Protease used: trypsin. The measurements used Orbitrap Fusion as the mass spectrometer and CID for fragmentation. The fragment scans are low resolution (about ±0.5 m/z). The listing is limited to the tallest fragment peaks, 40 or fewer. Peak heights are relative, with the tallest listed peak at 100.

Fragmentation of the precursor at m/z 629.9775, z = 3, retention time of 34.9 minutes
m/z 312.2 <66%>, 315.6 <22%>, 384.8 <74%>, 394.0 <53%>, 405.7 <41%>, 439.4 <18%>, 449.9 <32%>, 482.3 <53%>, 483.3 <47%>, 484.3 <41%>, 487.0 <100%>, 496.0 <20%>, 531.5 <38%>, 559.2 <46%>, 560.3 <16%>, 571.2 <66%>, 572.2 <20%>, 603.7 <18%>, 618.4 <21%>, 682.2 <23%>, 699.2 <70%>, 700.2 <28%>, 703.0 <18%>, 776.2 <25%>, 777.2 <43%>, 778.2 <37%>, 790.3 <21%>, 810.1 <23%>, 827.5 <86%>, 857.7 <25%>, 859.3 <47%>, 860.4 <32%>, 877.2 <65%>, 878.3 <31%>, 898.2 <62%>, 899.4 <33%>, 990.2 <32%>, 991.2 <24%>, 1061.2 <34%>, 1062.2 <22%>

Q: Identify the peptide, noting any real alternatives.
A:
- [TMT6plex]-ISEAC[Carbamidomethyl]SLAQQSGDHR	99%

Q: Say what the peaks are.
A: y2 (312.2); y5 (571.2); y6 (699.2); y8 (898.2); y8^2+ (449.9); b3 (559.2); b4^2+ (315.6); b5 (790.3); b6 (877.2); b6^2+ (439.4); b7^2+ (496.0); b8^2+ (531.5); b11^2+ (703.0); b14^2+ (857.7); y6-NH3 (682.2); y13^3+ or b7-H2O^2+ (487.0); b3 iso1 (560.3); y5 iso1 (572.2); y6 iso1 (700.2); b6 iso1 (878.3)

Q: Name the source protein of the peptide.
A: Nuclear pore complex protein Nup98-Nup96 (NUP98, P52948), residues 1343 to 1357.

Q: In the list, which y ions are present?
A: y2, y5, y6 and y8.

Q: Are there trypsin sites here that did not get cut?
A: No missed cleavages.

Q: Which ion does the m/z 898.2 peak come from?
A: mz=898.2; ion=y8; description=the last 8 residues (AQQSGDHR), charge 1+